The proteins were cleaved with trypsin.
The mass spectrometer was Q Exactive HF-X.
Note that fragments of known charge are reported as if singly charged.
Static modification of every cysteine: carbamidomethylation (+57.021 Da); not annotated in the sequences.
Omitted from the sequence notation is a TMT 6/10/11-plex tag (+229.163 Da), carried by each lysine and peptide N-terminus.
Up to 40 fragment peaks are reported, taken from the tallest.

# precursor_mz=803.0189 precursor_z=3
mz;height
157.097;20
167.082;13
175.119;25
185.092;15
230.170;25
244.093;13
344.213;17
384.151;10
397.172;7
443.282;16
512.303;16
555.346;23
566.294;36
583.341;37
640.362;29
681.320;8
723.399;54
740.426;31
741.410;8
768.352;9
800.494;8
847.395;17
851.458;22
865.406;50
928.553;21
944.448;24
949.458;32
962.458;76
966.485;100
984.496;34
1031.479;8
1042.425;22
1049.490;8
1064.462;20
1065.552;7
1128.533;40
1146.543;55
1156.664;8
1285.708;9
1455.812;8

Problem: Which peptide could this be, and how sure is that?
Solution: NVS[Phospho]AGTQDVPS[Phospho]PPSDYVER, 85%; or NVS[Phospho]AGT[Phospho]QDVPSPPSDYVER, 10%
Localization is not certain.

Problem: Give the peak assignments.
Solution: 962.458 is y8 | 865.406 is y7 | 1128.533 is y10-H3PO4 | 583.341 is b4-H3PO4 | 566.294 is y4 | 984.496 is b8-H3PO4 | 640.362 is b5-H3PO4 | 230.170 is cleaved tag | 175.119 is y1 | 944.448 is y8-H2O | 157.097 is internal PS-CO | 1064.462 is b8-H2O | 847.395 is y7-H2O | 344.213 is b1 | 512.303 is b3-H3PO4 | 443.282 is b2 | 185.092 is internal PS | 244.093 is internal QD | 167.082 is internal PS-H2O | 768.352 is y6 | 741.410 is b6-H3PO4 | 681.320 is b4 | 1031.479 is y9-H3PO4 | 397.172 is internal PPSD

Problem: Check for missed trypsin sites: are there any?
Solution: Zero missed sites.

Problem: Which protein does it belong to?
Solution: Occludin (OCLN, Q16625), residues 300 to 318.